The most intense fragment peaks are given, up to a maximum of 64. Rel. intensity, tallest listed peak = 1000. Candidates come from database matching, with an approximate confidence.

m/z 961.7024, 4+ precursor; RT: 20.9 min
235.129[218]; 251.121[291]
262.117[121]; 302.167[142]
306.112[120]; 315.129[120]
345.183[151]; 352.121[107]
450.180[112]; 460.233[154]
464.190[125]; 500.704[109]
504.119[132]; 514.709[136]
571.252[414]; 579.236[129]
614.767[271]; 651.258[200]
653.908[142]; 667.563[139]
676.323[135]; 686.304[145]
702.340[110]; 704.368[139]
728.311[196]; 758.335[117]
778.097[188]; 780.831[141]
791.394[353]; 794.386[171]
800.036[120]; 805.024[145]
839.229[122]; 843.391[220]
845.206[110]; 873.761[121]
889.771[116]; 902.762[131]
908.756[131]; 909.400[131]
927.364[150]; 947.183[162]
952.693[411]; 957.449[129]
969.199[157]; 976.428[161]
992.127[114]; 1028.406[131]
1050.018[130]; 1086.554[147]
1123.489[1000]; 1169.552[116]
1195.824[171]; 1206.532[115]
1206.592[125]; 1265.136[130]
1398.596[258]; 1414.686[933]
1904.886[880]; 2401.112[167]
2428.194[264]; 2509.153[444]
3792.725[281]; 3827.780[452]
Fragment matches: b10-H2O+ 1123.49; y13+ 1414.69; b24-H2O+ 2509.15; y7+ 791.39; y23+ 2428.19; b13-H2O+ 1398.60; b6+ 651.26; y4+ 460.23; b8+ 927.36; int. TIS 302.17; y6+ 704.37; b9+ 1028.41; y19++ 1050.02; y24++ 1265.14; parent-NH3++++ 957.45; b2+ 262.12; int. SSM 306.11; b23-H2O++ 1206.53; b4+ 450.18
Hits:
1. NFMGNSFETISSTGSNAAIIHYSPPVENSSMIDPTK, 0.90
PTMs: none; Elemental formula: C166H255N43O58S2; Theoretical neutral mass: 3842.7768 Da; Explained intensity: 37%; Bonds covered: 12 of 35; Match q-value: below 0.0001; Protein: Putative Xaa-Pro aminopeptidase FRA1 (FRA1, Q07825); Taxon: Saccharomyces cerevisiae

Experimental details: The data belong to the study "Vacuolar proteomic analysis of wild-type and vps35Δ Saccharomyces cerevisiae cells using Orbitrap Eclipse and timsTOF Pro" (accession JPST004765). Organism(s): Saccharomyces cerevisiae. Conditions of this sample: strain: BY4741; material: isolated vacuoles; genotype: vps35 deletion; time: stationary phase. For digestion, trypsin was used.